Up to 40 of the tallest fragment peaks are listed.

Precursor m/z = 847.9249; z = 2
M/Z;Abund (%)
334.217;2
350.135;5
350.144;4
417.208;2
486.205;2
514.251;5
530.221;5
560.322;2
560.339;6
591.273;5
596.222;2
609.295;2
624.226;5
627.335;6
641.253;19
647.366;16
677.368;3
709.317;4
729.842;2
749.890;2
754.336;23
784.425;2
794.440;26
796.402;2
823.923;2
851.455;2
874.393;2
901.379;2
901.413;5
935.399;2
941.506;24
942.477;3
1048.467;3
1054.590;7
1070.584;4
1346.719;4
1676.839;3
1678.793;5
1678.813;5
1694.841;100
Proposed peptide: YGEYQIFFSNIVSK
Match confidence: 0.90
Modified residues: none | Elemental formula: C81H115N17O23 | Share of listed intensity explained: 73% | Bond coverage: 6 of 13 | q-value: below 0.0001 | Protein: Vacuolar protein sorting-associated protein 45 (VPS45, P38932) | Protein positions: 101-114
Fragment annotation: 350.135 (b(3)); 560.339 (y(5)); 624.226 (b(5)-NH3); 641.253 (b(5)); 647.366 (y(6)); 754.336 (b(6)); 794.440 (y(7)); 901.413 (b(7)); 941.506 (y(8)); 1048.467 (b(8)); 1054.590 (y(9)); 1694.841 (precursor)

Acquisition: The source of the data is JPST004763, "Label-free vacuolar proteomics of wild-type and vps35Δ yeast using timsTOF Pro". The specimen is from Saccharomyces cerevisiae. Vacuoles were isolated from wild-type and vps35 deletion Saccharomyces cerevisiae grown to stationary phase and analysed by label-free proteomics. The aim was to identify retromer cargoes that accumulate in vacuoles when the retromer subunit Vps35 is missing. Sample conditions: strain: BY4741; material: isolated vacuoles; genotype: vps35 deletion; time: stationary phase. Cleavage enzyme: trypsin. Instrument = timsTOF Pro.